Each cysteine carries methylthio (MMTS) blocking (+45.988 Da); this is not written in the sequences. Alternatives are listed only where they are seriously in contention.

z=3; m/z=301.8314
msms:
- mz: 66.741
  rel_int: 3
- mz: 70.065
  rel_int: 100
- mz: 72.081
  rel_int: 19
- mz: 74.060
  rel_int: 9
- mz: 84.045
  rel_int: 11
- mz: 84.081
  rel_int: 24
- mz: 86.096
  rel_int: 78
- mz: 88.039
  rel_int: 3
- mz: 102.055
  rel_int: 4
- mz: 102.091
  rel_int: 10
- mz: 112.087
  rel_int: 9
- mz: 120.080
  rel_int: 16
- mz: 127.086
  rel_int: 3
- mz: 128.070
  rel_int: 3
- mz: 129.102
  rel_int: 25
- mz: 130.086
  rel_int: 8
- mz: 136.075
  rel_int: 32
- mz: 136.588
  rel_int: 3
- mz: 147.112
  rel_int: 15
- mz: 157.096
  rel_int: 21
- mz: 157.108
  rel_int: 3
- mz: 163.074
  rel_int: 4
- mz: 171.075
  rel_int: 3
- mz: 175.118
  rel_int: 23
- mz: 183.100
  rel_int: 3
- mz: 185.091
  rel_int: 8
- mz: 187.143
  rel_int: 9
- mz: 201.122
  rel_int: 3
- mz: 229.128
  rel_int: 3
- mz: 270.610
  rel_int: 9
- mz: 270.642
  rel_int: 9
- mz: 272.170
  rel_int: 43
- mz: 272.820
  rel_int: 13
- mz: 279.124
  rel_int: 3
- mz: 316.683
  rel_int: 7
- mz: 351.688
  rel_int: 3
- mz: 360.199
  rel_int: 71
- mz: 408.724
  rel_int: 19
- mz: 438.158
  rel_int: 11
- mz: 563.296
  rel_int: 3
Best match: SPSGFRPR, 0.99
Mods: none
Theoretical neutral mass: 902.4722 Da
Precursor mass error: +0.1 ppm
Intensity explained: 53%
Bond coverage: 5 of 7
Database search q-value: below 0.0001
Protein match: Triacylglycerol lipase 4 (TGL4, P36165)
Protein positions: 713-720
Taxon: Saccharomyces cerevisiae
Precursor neutral mass: 902.472 Da
Residues whose order the peaks leave open: G4-R6
Peaks accounted for: {"immonium P": 70.07, "y6++": 360.20, "y2": 272.17, "y1": 175.12, "a2": 157.10, "y7++": 408.72, "immonium F": 120.08, "y7+++": 272.82, "immonium R-NH3": 112.09, "b2": 185.09, "y5++": 316.68, "y6-NH3++": 351.69, "y1-H2O": 157.11, "y2++": 136.59}

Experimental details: Source organism: Saccharomyces cerevisiae. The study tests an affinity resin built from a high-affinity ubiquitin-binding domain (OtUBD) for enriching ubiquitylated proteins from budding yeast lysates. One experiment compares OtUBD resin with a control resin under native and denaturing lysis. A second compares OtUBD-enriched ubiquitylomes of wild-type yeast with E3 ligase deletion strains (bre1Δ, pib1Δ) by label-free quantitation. Conditions of this sample: material: whole cell lysate, affinity pulldown eluate; medium: YPD; time: mid-exponential phase. Peptides were produced with trypsin as the protease. Spectrometer: Q Exactive.